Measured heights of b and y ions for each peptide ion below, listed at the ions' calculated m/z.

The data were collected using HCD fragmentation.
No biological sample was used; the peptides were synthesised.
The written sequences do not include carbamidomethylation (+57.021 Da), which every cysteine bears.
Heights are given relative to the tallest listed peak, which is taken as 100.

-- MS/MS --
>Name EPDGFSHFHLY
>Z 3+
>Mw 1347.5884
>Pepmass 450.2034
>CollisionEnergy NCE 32
#m/z (Th),Height (%),Annotation
182.081,100,y1
295.165,32,y2
358.679,12,y5^2+
402.195,26,y6^2+
432.224,20,y3
475.730,11,y7^2+
504.240,20,y8^2+
561.754,32,y9^2+
579.293,16,y4
610.280,3,y10^2+
716.352,11,y5
803.383,19,y6

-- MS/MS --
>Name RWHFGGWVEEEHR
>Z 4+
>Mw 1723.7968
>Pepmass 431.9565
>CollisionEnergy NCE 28
#m/z (Th),Height (%),Annotation
156.593,12,y2^2+
175.119,40,y1
221.114,6,y3^2+
240.627,20,b3^2+
285.635,9,y4^2+
309.817,5,b7^3+
312.178,56,y2
314.161,6,b4^2+
342.672,12,b5^2+
350.156,9,y5^2+
371.183,27,b6^2+
399.691,21,y6^2+
415.860,4,y10^3+
441.220,54,y3
464.222,100,b7^2+
480.247,76,b3
492.730,4,y7^2+
513.756,41,b8^2+
521.241,11,y8^2+
523.573,4,y12^3+
549.752,29,y9^2+
570.263,90,y4
578.278,32,b9^2+
623.286,6,y10^2+
627.315,6,b4
642.799,8,b10^2+
684.336,5,b5
699.306,73,y5
741.358,30,b6
798.374,25,y6
927.437,19,b7
984.453,2,y7
1026.506,2,b8

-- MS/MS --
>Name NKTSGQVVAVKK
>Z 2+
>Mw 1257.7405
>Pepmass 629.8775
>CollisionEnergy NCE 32
#m/z (Th),Height (%),Annotation
147.113,59,y1
243.145,62,b2
275.208,35,y2
344.193,27,b3
374.276,15,y3
431.225,5,b4
445.313,24,y4
544.382,12,y5
572.856,15,y11^2+
643.450,6,y6
715.373,9,b7
814.442,12,b8
828.530,18,y8
885.479,11,b9
915.562,59,y9
984.547,18,b10
1016.610,100,y10

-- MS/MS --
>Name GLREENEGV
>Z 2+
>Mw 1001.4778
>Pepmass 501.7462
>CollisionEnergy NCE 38
#m/z (Th),Height (%),Annotation
118.086,66,y1
171.113,8,b2
175.108,65,y2
327.214,21,b3
350.175,3,b6^2+
414.696,2,b7^2+
456.257,12,b4
585.299,56,b5
699.342,100,b6
828.385,49,b7
832.380,7,y7
885.406,52,b8

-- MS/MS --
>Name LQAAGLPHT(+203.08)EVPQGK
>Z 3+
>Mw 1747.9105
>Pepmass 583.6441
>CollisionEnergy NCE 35
#m/z (Th),Height (%),Annotation
147.113,7,y1
204.134,30,y2
242.150,76,b2
313.187,29,b3
332.193,6,y3
384.224,1,b4
429.246,100,y4
441.246,4,b5
528.314,16,y5
657.357,10,y6
709.370,4,b12^2+
788.441,3,b8
1195.595,3,y9
1417.732,1,b12

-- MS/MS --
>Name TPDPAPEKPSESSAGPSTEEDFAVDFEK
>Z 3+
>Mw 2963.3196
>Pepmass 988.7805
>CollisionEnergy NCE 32
#m/z (Th),Height (%),Annotation
147.113,14,y1
199.108,42,b2
276.155,17,y2
314.135,87,b3
411.187,6,b4
423.224,49,y3
482.225,54,b5
538.251,76,y4
618.791,5,b12^2+
637.319,42,y5
708.356,55,y6
757.338,36,y13^2+
785.849,11,y14^2+
818.378,6,b17^2+
836.415,27,b8
855.425,40,y7
970.452,100,y8
1064.963,6,y20^2+
1099.494,47,y9
1128.993,5,b22^2+
1149.542,7,b11
1228.537,32,y10
1242.058,24,y23^2+
1323.606,12,b13
1326.103,11,y25^2+
1329.584,38,y11
1394.643,24,b14
1416.617,28,y12
1451.665,21,b15
1513.669,28,y13
1570.691,29,y14

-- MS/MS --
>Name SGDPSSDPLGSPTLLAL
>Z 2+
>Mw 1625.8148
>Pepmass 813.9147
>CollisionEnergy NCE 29
#m/z (Th),Height (%),Annotation
132.102,19,y1
203.139,76,y2
260.088,36,b3
316.223,22,y3
627.408,38,y6
646.231,74,b7
856.368,41,b9
981.598,35,y10
1000.422,90,b11
1198.522,57,b13
1311.606,100,b14
1424.690,31,b15